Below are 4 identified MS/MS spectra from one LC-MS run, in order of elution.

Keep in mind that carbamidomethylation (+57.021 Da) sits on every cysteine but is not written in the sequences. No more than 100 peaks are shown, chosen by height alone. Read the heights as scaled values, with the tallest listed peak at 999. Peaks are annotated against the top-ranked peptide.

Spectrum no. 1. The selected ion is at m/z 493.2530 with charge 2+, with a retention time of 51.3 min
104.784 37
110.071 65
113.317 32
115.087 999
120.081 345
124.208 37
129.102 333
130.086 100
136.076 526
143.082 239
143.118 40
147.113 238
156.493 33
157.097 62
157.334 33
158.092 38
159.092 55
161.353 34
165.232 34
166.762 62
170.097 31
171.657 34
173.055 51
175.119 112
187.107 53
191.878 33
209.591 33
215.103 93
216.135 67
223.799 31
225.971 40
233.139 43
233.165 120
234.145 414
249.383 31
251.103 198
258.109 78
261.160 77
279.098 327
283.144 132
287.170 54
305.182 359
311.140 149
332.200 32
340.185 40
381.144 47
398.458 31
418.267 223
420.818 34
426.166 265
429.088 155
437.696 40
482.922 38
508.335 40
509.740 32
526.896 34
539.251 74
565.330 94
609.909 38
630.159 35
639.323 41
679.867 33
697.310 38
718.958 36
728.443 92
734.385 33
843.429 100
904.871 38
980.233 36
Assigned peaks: 115.087 (a1) | 120.081 (immonium F) | 129.102 (y1-H2O) | 130.086 (y1-NH3) | 136.076 (immonium Y) | 143.082 (b1) | 147.113 (y1) | 216.135 (y2-H2O) | 233.165 (internal FI-CO) | 234.145 (y2) | 251.103 (internal DY-CO) | 258.109 (b2) | 261.160 (internal FI) | 279.098 (internal DY) | 283.144 (internal YF-CO) | 287.170 (y3-H2O) | 305.182 (y3) | 311.140 (internal YF) | 332.200 (internal FIA) | 418.267 (y4) | 426.166 (internal DYF) | 539.251 (internal DYFI) | 565.330 (y5) | 843.429 (y7)
Leading candidate: (+43.01)-VDYFIASK
Estimated confidence: 99%

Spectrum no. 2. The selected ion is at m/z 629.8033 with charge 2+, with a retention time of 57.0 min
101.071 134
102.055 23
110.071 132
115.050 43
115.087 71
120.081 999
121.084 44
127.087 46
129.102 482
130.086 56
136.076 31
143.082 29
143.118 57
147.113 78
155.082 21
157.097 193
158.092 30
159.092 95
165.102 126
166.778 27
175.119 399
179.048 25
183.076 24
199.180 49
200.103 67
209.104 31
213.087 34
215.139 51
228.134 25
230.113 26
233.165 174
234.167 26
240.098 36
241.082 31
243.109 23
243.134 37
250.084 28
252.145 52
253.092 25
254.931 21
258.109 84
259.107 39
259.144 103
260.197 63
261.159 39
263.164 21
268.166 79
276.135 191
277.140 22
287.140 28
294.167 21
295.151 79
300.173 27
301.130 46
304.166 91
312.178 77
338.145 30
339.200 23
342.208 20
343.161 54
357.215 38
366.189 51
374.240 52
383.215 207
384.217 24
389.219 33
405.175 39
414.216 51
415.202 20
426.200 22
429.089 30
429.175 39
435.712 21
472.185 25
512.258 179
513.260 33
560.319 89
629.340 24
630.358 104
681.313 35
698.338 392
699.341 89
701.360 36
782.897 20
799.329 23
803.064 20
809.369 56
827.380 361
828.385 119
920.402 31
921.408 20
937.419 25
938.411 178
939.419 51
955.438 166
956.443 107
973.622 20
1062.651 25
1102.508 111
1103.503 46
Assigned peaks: 101.071 (immonium Q) | 102.055 (immonium E) | 110.071 (immonium H) | 120.081 (immonium F) | 121.084 (immonium F isotope) | 129.102 (a1) | 157.097 (b1) | 158.092 (y1-NH3) | 159.092 (immonium W) | 175.119 (y1) | 209.104 (internal AH) | 230.113 (internal QE-CO) | 240.098 (internal QE-H2O) | 258.109 (internal QE) | 276.135 (internal FQ) | 277.140 (internal FQ isotope) | 294.167 (y2-H2O) | 295.151 (y2-NH3) | 304.166 (b2) | 312.178 (y2) | 338.145 (internal EAH) | 366.189 (y3-NH3) | 383.215 (y3) | 384.217 (y3 isotope) | 405.175 (internal FQE) | 414.216 (b3-H2O) | 415.202 (b3-NH3) | 512.258 (y4) | 513.260 (y4 isotope) | 681.313 (y5-NH3) | 698.338 (y5) | 699.341 (y5 isotope) | 809.369 (y6-H2O) | 827.380 (y6) | 828.385 (y6 isotope) | 937.419 (y7-H2O) | 938.411 (y7-NH3) | 939.419 (y7-NH3 isotope) | 955.438 (y7) | 956.443 (y7 isotope) | 1102.508 (y8) | 1103.503 (y8 isotope)
Leading candidate: (+43.01)-LFQEWEAHR
Estimated confidence: 99%

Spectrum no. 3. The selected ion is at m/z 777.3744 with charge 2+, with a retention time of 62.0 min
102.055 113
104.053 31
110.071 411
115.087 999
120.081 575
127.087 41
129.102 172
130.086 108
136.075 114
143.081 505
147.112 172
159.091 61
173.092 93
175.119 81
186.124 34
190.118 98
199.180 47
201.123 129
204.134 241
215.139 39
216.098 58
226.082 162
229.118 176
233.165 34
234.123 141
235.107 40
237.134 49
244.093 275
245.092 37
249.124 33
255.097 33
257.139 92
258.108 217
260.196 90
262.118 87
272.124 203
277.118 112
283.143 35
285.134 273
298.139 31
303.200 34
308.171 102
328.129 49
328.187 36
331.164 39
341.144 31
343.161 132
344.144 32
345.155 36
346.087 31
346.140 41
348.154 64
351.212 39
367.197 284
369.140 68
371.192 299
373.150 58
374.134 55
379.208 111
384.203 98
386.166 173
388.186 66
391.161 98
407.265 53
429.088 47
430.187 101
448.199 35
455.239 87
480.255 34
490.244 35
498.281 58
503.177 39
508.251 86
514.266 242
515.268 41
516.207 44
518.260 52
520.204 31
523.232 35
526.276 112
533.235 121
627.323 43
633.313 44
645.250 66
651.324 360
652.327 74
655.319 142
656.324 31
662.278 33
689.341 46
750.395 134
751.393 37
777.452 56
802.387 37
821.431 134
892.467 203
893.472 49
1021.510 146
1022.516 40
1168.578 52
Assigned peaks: 102.055 (immonium E) | 110.071 (immonium H) | 115.087 (a1) | 120.081 (immonium F) | 129.102 (y1-H2O) | 130.086 (y1-NH3) | 136.075 (immonium Y) | 143.081 (b1) | 147.112 (y1) | 186.124 (y2-H2O) | 204.134 (y2) | 216.098 (internal EN-CO) | 226.082 (internal EN-H2O) | 234.123 (internal NF-CO) | 237.134 (internal VH) | 244.093 (internal EN) | 249.124 (internal FE-CO) | 257.139 (internal HF-CO) | 262.118 (internal NF) | 272.124 (b2) | 277.118 (internal FE) | 285.134 (internal HF) | 308.171 (internal AVH) | 348.154 (internal FEA) | 367.197 (y3) | 369.140 (b3-NH3) | 371.192 (internal EAAV) | 373.150 (internal ENF-H2O) | 379.208 (internal AAVH) | 384.203 (internal VHF) | 386.166 (b3) | 391.161 (internal ENF) | 448.199 (internal HFY) | 455.239 (internal AVHF) | 514.266 (y4) | 515.268 (y4 isotope) | 516.207 (b4-NH3) | 520.204 (internal ENFE) | 533.235 (b4) | 645.250 (b5-NH3) | 651.324 (y5) | 652.327 (y5 isotope) | 662.278 (b5) | 750.395 (y6) | 751.393 (y6 isotope) | 821.431 (y7) | 892.467 (y8) | 893.472 (y8 isotope) | 1021.510 (y9) | 1022.516 (y9 isotope) | 1168.578 (y10)
Leading candidate: (+43.01)-VENFEAAVHFYGK
Estimated confidence: 99%

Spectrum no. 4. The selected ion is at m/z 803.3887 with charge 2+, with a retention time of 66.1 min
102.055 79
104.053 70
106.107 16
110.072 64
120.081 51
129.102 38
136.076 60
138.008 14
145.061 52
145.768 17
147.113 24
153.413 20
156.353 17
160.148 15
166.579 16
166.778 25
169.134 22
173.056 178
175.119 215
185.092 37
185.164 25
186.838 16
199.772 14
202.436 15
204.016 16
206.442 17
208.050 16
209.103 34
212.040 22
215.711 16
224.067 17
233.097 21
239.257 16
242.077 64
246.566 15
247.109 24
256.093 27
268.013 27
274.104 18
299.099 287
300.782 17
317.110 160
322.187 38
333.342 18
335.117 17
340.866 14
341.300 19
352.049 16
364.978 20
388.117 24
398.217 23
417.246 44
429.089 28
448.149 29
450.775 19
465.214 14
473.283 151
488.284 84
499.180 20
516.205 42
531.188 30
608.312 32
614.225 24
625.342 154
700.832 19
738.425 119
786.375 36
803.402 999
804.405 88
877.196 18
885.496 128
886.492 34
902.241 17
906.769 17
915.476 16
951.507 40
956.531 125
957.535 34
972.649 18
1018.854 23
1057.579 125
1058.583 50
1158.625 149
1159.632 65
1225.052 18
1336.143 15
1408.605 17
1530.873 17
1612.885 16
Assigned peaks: 102.055 (immonium E) | 104.053 (immonium M) | 110.072 (immonium H) | 120.081 (immonium F) | 145.061 (a1) | 173.056 (b1) | 175.119 (y1) | 209.103 (internal HA) | 233.097 (internal MT) | 242.077 (b2-H2O) | 299.099 (b3-H2O) | 317.110 (b3) | 322.187 (internal IHA) | 398.217 (internal FIH) | 417.246 (y3) | 448.149 (b4) | 488.284 (y4) | 531.188 (b5-H2O) | 608.312 (y5-NH3) | 625.342 (y5) | 738.425 (y6) | 885.496 (y7) | 886.492 (y7 isotope) | 956.531 (y8) | 957.535 (y8 isotope) | 1057.579 (y9) | 1058.583 (y9 isotope) | 1158.625 (y10) | 1159.632 (y10 isotope)
Leading candidate: (+43.01)-ESGMTTAFIHALER
Estimated confidence: 99%

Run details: Sample source (organism): Homo sapiens. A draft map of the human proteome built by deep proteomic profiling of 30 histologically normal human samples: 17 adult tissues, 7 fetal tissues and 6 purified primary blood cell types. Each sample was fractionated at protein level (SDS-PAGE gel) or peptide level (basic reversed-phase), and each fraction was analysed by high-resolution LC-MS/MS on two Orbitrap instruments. Conditions of this sample: clinical group: histologically normal; time: adult; material: CD4+ T cells; extract: basic reversed-phase peptide fractionation; method: basic reversed-phase fractionation, LTQ Orbitrap Velos; fraction: 12. Proteolytic enzyme: trypsin. The spectra were recorded with HCD fragmentation.